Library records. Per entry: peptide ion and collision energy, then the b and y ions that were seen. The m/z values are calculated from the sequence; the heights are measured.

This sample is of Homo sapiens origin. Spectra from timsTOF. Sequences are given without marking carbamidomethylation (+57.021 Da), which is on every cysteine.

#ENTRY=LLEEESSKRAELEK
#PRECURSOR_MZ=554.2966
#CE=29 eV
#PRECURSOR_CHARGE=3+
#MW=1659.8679
227.175 → 29 <b2>
356.218 → 51 <b3>
518.282 → 31 <y4>
572.304 → 16 <b10++>
614.303 → 46 <b5>
653.336 → 63 <y11++>
693.367 → 32 <b12++>
701.335 → 33 <b6>
717.857 → 100 <y12++>
774.399 → 29 <y13++>
1047.579 → 32 <y9>

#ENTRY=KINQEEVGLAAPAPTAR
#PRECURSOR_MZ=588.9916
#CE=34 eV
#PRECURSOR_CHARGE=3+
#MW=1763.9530
222.632 → 49 <y4++>
342.195 → 29 <y7++>
347.204 → 29 <y3>
444.257 → 13 <y4>
449.735 → 48 <b8++>
484.288 → 41 <b4>
515.294 → 59 <y5>
612.346 → 100 <y6>
613.330 → 88 <b5>
683.383 → 57 <y7>
705.373 → 16 <y14++>
742.373 → 46 <b6>
754.421 → 47 <y8>
760.409 → 35 <b15++>
841.441 → 16 <b7>
867.505 → 18 <y9>
898.463 → 60 <b8>
924.526 → 18 <y10>
1011.547 → 32 <b9>
1082.584 → 16 <b10>
1153.621 → 30 <b11>

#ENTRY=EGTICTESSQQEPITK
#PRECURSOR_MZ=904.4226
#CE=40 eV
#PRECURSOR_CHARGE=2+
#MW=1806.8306
288.119 → 91 <b3>
401.203 → 66 <b4>
458.297 → 100 <y4>
561.234 → 54 <b5>
587.340 → 38 <y5>
662.281 → 47 <b6>
715.398 → 36 <y6>
791.324 → 35 <b7>
843.457 → 58 <y7>
878.356 → 31 <b8>
930.489 → 66 <y8>
1017.521 → 38 <y9>
1146.564 → 47 <y10>
1221.505 → 34 <b11>
1247.611 → 63 <y11>
1350.548 → 53 <b12>
1407.642 → 91 <y12>
1520.726 → 36 <y13>
1661.732 → 29 <b15>